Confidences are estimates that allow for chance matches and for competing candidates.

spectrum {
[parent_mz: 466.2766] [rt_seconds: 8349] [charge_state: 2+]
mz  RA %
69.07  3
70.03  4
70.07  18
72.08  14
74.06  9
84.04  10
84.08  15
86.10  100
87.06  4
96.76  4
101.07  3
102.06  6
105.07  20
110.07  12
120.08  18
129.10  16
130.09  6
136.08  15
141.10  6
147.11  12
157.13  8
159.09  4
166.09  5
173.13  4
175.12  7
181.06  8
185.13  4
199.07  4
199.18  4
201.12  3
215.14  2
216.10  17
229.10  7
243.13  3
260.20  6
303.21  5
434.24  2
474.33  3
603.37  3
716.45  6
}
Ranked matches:
1. SQLETLLK (99%)
Mods: none
Chemical formula: C41H74N10O14
Theoretical neutral mass: 930.5386 Da
Explained intensity: 54%
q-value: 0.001
Order taken from the database: S1-Q2, T5-L6
Interpreted peaks: 86.10: imm(L/I), 216.10: b2, 129.10: y1-H2O, 84.08: imm(K-NH3), 147.11: y1, 84.04: imm(E-H2O), 74.06: imm(T), 716.45: y6, 130.09: y1-NH3, 102.06: imm(E), 260.20: y2, 199.07: b2-NH3, 603.37: y5, 101.07: imm(Q), 474.33: y4

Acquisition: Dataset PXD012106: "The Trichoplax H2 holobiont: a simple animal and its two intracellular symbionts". The sample originates from Trichoplax sp. H2. Sample conditions: material: whole animals. Proteins were subjected to digestion with trypsin. Measured on Q Exactive (HCD).